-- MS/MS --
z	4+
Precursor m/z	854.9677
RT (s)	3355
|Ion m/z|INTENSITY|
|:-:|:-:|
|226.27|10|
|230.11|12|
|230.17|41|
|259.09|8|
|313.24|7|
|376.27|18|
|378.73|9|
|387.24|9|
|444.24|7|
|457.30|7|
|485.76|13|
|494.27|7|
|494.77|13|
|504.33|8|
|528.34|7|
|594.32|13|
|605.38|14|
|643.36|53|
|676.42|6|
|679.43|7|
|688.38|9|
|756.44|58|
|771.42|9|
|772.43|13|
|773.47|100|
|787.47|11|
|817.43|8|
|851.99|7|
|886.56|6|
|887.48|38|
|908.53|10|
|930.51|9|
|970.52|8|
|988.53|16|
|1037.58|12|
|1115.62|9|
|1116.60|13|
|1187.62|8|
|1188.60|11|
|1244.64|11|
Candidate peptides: {"[TMT6plex]-NIADLMTQAGVEELESENK[TMT6plex]IPATQK[TMT6plex]": "99%"}
Modifications: a TMT 6/10/11-plex tag on the N-terminus, a TMT 6/10/11-plex tag on K19 and a TMT 6/10/11-plex tag on K25 | Precursor mass error: -1.8 ppm | Backbone bonds with an ion: 20 of 24 | Species: Homo sapiens | Order not shown by the fragments: N1-I2, S16-E17, N18-K19
Matched peaks: 376.27 is y1, 504.33 is y2, 605.38 is y3, 676.42 is y4, 773.47 is y5, 387.24 is y5++, 886.56 is y6, 679.43 is y8++, 787.47 is y10++, 851.99 is y11++, 908.53 is y12++, 1037.58 is y14++, 1115.62 is y16++, 457.30 is b2, 528.34 is b3, 643.36 is b4, 756.44 is b5, 887.48 is b6, 988.53 is b7, 1116.60 is b8, 1187.62 is b9, 1244.64 is b10, 378.73 is y5-NH3++, 970.52 is b7-H2O, 230.11 is TQ internal, 259.09 is EE internal, 688.38 is SENK[TMT6plex] internal, 230.17 is intact tag

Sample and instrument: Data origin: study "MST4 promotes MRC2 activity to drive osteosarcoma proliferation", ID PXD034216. Sample organism: Homo sapiens. Experimental condition: strain: SaOS-2; material: osteosarcoma cells; tmt mix: MST4 overexpression and empty vector control, three replicates each. The sample was digested using trypsin. Peptides were fragmented with HCD and the spectra were recorded on Orbitrap Fusion.